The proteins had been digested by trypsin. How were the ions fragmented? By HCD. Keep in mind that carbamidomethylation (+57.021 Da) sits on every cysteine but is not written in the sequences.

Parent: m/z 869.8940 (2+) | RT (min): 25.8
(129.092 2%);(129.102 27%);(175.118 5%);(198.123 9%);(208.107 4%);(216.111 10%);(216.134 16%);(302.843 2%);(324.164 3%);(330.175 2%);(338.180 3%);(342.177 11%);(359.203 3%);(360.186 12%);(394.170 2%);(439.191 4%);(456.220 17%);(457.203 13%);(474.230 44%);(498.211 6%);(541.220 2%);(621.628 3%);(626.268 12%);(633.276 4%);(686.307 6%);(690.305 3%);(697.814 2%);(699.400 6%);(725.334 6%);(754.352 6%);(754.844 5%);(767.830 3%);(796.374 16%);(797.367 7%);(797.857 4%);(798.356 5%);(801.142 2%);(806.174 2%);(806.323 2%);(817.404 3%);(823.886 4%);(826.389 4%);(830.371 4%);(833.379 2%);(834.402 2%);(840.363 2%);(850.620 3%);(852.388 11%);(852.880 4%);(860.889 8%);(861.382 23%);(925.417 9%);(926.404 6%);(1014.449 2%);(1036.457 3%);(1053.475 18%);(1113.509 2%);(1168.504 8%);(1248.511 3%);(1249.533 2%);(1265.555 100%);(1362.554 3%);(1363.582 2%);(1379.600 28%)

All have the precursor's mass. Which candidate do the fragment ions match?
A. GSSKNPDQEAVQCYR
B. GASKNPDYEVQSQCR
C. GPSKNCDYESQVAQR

Answer: A (GSSKNPDQEAVQCYR). Matched b and y ions: 20 for A, 2 for B and 2 for C.

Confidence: 0.99
Annotated peaks: 175.12 [y1], 198.12 [internal SK-H2O], 216.13 [internal SK], 330.18 [internal SKN], 338.18 [y2], 342.18 [b4-H2O], 360.19 [b4], 456.22 [b5-H2O], 457.20 [b5-NH3], 474.23 [b5], 498.21 [y3], 541.22 [internal PDQEA], 626.27 [y4], 633.28 [y10++], 686.31 [b7], 690.31 [y11++], 725.33 [y5], 754.35 [y12++], 796.37 [y6], 797.86 [y13++], 798.36 [y13++ iso1], 860.89 [precursor-H2O++], 861.38 [precursor-NH3++], 925.42 [y7], 1014.45 [b10], 1036.46 [y8-NH3], 1053.48 [y8], 1113.51 [b11], 1168.50 [y9], 1248.51 [y10-NH3], 1265.56 [y10], 1362.55 [y11-NH3], 1379.60 [y11]